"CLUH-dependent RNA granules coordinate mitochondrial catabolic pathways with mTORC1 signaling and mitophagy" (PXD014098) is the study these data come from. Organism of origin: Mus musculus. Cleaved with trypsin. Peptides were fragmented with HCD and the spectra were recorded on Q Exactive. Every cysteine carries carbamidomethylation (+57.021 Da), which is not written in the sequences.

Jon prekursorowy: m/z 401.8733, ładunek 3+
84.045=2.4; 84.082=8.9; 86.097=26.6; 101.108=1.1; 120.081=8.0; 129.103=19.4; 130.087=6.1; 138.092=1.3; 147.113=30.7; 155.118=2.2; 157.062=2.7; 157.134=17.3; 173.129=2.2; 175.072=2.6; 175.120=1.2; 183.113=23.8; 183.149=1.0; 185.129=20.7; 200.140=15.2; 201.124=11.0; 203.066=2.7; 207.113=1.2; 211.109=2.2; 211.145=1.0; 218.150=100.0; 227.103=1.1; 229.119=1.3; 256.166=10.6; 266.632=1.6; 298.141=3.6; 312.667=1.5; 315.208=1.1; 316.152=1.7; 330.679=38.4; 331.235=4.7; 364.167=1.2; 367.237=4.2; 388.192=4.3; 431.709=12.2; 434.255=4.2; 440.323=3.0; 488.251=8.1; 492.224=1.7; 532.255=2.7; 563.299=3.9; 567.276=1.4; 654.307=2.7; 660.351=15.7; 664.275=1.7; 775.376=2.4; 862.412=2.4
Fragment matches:
- 84.045: imm(E-H2O)
- 84.082: imm(K-NH3)
- 86.097: imm(L/I)
- 101.108: imm(K)
- 129.103: y1-H2O
- 130.087: y1-NH3
- 147.113: y1
- 201.124: a2
- 211.109: b2-H2O
- 229.119: b2
- 298.141: int. LSD-H2O
- 316.152: int. LSD
- 330.679: y5^2+
- 388.192: y6^2+
- 431.709: y7^2+
- 434.255: y3
- 488.251: y8^2+
- 563.299: y4
- 660.351: y5
- 775.376: y6
- 862.412: y7
Likeliest peptide: EVLSDPEMRK
Posterior probability: 0.99
Mods: none; Elemental formula: C50H86N14O18S; Calculated monoisotopic mass: 1202.5965 Da; Share of listed intensity explained: 46%